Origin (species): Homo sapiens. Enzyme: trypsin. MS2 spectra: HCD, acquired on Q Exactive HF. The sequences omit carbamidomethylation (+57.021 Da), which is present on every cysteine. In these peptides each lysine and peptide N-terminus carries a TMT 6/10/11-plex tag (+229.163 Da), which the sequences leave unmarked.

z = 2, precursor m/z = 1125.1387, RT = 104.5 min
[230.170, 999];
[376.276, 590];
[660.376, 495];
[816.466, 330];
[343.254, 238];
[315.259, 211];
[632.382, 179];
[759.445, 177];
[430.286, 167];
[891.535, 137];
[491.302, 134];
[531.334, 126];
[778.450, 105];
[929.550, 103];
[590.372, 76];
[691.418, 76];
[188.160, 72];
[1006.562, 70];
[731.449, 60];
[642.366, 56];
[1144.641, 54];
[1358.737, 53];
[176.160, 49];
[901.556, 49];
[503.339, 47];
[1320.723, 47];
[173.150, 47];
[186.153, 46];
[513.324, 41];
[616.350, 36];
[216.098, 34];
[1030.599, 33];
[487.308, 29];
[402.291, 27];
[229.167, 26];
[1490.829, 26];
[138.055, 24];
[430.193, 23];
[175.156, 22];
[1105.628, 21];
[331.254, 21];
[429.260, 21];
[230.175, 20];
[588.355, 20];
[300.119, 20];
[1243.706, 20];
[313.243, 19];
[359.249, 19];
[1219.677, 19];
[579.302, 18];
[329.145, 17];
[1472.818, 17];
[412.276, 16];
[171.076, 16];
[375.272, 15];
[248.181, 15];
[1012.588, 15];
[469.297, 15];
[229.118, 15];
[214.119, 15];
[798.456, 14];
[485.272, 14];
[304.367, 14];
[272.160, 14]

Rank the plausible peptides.
ISTEVGITNVDLSTVDK
Estimated confidence: confident, 99%

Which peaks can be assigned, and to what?
whole tag = 230.170 | y1 = 376.276 | b4 = 660.376 | b6 = 816.466 | b1 = 343.254 | a1 = 315.259 | a4 = 632.382 | b5 = 759.445 | b2 = 430.286 | y6 = 891.535 | y2 = 491.302 | b3 = 531.334 | y5 = 778.450 | b7 = 929.550 | y3 = 590.372 | y4 = 691.418 | y7 = 1006.562 | a5 = 731.449 | b4-18 = 642.366 | b9 = 1144.641 | b11 = 1358.737 | a7 = 901.556 | a3 = 503.339 | y10 = 1320.723 | b3-18 = 513.324 | int. TN = 216.098 | b8 = 1030.599 | a2 = 402.291 | y12 = 1490.829 | int. TNVD = 430.193 | y8 = 1105.628 | b10 = 1243.706 | y1-17 = 359.249 | y9 = 1219.677 | int. NVD = 329.145 | y12-18 = 1472.818 | b2-18 = 412.276 | b8-18 = 1012.588 | int. EV = 229.118 | int. NV = 214.119 | b6-18 = 798.456 | int. GIT = 272.160

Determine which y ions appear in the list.
y1, y2, y3, y4, y5, y6, y7, y8, y9, y10 and y12.

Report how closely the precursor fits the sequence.
Taking 1125.1357 as the calculated m/z, the error equals +2.7 ppm.